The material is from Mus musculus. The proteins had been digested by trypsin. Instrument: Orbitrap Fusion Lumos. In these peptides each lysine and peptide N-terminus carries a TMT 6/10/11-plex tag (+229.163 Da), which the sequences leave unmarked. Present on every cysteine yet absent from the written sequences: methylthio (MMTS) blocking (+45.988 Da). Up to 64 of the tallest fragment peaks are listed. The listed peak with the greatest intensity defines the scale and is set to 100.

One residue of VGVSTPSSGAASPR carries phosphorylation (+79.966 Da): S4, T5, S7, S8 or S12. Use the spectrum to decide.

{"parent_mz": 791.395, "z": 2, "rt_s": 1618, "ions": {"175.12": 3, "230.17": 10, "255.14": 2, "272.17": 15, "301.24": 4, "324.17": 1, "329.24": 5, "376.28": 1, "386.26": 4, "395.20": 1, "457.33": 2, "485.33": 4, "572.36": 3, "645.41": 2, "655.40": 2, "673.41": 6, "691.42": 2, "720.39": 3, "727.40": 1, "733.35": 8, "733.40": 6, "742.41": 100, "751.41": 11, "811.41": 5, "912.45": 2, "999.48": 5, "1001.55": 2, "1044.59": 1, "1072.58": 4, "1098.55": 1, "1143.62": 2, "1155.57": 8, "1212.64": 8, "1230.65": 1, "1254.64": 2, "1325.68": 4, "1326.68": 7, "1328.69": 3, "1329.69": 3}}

The site is S12, that is, VGVSTPSSGAAS(ph)PR. Putting the modification on S12 matches b9 at 1001.55, b10 at 1072.58 and b11 at 1143.62; putting it on S8 does not. Placement on S12 fits b9 at 1001.55, b10 at 1072.58 and b11 at 1143.62; placement on S7 does not. b5 at 673.41, b9 at 1001.55 and b10 at 1072.58 can be matched with the modification on S12, but not with it on T5.

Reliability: 0.99
Assigned peaks: 742.41 -> precursor-H3PO4^2, 272.17 -> y2, 230.17 -> tag ion, 1155.57 -> y13-H3PO4, 1212.64 -> b12-H3PO4, 673.41 -> b5, 999.48 -> y11-H3PO4, 811.41 -> y9-H3PO4, 329.24 -> b1, 301.24 -> a1, 1072.58 -> b10, 485.33 -> b3, 386.26 -> b2, 572.36 -> b4, 175.12 -> y1, 457.33 -> a3, 1001.55 -> b9, 645.41 -> a5, 655.40 -> b5-H2O, 255.14 -> y2-NH3, 912.45 -> y10-H3PO4, 1143.62 -> b11, 1098.55 -> y12-H3PO4, 1044.59 -> a10